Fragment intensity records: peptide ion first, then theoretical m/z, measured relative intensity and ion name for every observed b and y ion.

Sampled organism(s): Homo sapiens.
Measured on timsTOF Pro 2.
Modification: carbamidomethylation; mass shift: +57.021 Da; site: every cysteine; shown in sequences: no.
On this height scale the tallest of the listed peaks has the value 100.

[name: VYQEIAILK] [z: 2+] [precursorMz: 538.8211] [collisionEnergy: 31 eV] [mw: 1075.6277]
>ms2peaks
260.197: 22% = y(2)
263.139: 38% = b(2)
373.281: 12% = y(3)
391.198: 30% = b(3)
444.318: 33% = y(4)
520.240: 42% = b(4)
557.402: 57% = y(5)
633.324: 20% = b(5)
686.445: 81% = y(6)
704.361: 21% = b(6)
814.503: 100% = y(7)
817.445: 19% = b(7)
977.567: 26% = y(8)

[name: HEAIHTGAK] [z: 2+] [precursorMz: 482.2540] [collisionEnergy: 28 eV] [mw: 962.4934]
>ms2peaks
267.109: 81% = b(2)
338.146: 63% = b(3)
451.230: 64% = b(4)
513.278: 59% = y(5)
588.289: 14% = b(5)
626.362: 74% = y(6)
689.337: 14% = b(6)
697.399: 80% = y(7)
817.395: 39% = b(8)
826.442: 100% = y(8)

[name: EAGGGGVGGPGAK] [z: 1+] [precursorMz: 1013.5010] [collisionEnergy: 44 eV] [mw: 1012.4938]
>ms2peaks
372.224: 62% = y(4)
429.246: 18% = y(5)
486.267: 100% = y(6)
585.336: 85% = y(7)
642.357: 100% = y(8)
796.358: 18% = b(11)
813.421: 49% = y(11)

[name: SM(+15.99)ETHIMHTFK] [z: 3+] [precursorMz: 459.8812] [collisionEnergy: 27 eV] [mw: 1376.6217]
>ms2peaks
294.181: 62% = y(2)
301.616: 57% = b(5)++
364.117: 42% = b(3)
395.229: 65% = y(3)
423.678: 76% = b(7)++
457.239: 65% = y(7)++
492.207: 81% = b(8)++
507.763: 38% = y(8)++
532.288: 11% = y(4)
542.731: 63% = b(9)++
572.284: 100% = y(9)++
602.224: 24% = b(5)
645.802: 11% = y(10)++
663.328: 31% = y(5)
776.412: 24% = y(6)
846.348: 22% = b(7)
913.471: 12% = y(7)

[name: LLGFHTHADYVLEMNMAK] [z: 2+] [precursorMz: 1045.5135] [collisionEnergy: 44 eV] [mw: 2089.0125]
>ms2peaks
349.190: 100% = y(3)
463.233: 35% = y(4)
669.372: 37% = b(6)
723.316: 84% = y(6)
992.495: 70% = b(9)
1098.532: 35% = y(9)